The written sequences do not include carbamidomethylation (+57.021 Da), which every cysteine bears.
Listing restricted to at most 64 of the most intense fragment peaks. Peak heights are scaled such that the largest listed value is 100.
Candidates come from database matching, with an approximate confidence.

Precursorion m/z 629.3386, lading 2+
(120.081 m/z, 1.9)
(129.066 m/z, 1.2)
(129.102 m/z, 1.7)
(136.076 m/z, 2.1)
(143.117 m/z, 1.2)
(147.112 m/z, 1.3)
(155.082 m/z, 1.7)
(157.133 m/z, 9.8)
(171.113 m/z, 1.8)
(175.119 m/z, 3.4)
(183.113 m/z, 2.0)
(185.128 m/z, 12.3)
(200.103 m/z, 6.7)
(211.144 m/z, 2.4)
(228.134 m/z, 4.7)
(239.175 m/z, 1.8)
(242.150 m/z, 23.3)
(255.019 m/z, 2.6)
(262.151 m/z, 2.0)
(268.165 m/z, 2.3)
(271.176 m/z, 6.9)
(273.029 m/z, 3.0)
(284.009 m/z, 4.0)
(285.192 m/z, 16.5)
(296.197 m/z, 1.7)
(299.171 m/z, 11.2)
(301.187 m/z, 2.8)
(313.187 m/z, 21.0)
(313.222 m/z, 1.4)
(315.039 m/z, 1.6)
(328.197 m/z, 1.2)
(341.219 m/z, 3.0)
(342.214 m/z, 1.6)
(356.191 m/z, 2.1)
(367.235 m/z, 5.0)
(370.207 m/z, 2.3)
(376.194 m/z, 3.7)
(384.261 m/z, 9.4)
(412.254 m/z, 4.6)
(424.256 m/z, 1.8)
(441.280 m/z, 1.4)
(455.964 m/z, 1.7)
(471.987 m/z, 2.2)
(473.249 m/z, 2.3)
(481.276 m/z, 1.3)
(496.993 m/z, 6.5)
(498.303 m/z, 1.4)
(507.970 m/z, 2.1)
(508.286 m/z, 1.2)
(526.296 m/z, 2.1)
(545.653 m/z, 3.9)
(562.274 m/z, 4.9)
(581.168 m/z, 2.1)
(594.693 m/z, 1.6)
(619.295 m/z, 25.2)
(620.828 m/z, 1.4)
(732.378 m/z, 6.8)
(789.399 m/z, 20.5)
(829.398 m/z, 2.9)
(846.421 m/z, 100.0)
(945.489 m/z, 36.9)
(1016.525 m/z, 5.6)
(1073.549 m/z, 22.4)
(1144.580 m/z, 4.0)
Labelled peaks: 175.119 (y1 +R) | 262.151 (y2 +S) | 376.194 (y3 +N) | 562.274 (y4 +W) | 619.295 (y5 +G) | 732.378 (y6 +L) | 789.399 (y7 +G) | 846.421 (y8 +G) | 945.489 (y9 +V) | 473.249 (y9^2) | 1016.525 (y10 +A) | 1073.549 (y11 +G) | 1144.580 (y12 +A) | 185.128 (b2 +LA) | 242.150 (b3 +G) | 313.187 (b4 +A) | 412.254 (b5 +V) | 526.296 (b7 +GG) | 829.398 (y8-NH3) | 508.286 (b7-H2O) | 157.133 (a2) | 285.192 (a4) | 384.261 (a5) | 498.303 (a7) | 620.828 (parent-NH3^2) | 129.066 (int. AG) | 143.117 (int. AV-CO) | 171.113 (int. AV) | 200.103 (int. AGA) | 228.134 (int. GAV) | 299.171 (int. AGAV)
Peptide: LAGAVGGLGWNSR
Est. probability: 99%
Modifications: none; Precursor error: +0.1 ppm; Matched intensity: 82%; Protein match: Protein HEXIM2 (HEXIM2, Q96MH2); Species: Homo sapiens; Measured neutral mass: 1256.663 Da

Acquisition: Taxon: Homo sapiens. Dissociation method: HCD.